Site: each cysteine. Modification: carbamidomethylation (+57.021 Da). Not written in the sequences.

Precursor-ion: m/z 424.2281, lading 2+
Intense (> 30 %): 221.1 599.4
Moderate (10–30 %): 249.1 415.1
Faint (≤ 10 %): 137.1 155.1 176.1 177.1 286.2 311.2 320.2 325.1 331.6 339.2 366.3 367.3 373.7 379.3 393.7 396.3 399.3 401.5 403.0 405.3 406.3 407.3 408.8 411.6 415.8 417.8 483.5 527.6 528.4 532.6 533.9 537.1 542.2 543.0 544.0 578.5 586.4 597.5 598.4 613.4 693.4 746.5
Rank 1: TFAELMK(+8.01)
Assignment confidence: high
Mods: a heavy SILAC label on K7 | Molecular formula: C32[13C]6H62N6[15N]2O11S | Bond coverage: 3 of 6 | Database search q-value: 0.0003
Labelled peaks: 221.1: a(2), 249.1: b(2), 373.7: y(6)++, 415.1: prec-H2O++, 528.4: y(4), 599.4: y(5), 746.5: y(6)

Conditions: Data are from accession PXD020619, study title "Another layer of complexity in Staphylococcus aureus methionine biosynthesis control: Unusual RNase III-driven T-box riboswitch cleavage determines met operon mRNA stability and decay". organism=Staphylococcus aureus subsp. aureus str. Newman. Digested with trypsin. Fragmentation mode: CID. MS2 resolution: low (0.5 m/z tolerance).